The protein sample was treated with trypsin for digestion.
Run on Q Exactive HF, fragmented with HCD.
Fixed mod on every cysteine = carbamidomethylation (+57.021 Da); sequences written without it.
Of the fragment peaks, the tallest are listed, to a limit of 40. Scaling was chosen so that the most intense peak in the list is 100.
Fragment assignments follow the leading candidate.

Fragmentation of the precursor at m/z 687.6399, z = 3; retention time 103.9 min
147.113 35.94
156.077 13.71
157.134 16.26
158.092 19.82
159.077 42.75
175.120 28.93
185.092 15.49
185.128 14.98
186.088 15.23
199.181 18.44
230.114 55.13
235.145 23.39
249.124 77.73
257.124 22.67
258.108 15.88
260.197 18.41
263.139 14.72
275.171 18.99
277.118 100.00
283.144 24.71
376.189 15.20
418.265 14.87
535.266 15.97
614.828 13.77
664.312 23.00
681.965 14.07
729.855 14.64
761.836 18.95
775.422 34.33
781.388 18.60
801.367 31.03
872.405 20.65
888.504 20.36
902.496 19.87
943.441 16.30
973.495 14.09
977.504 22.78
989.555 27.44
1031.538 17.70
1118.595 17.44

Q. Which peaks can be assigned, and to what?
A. y1 (175.120); y4 (535.266); y5 (664.312); y6 (801.367); y7 (872.405); y8 (943.441); y13^2 (761.836); b2 (277.118); b3 (376.189); y1-NH3 (158.092); a2 (249.124); parent-NH3^3 (681.965); DAA internal (258.108)

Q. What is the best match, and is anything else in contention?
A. FEVYFTTDDAAHETCVR
Assignment confidence: confident, 99%

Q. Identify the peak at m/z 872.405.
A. m/z 872.405 is identified as y7, representing the last 7 residues (AHETCVR), charge 1+.

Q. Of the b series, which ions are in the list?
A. b2 and b3.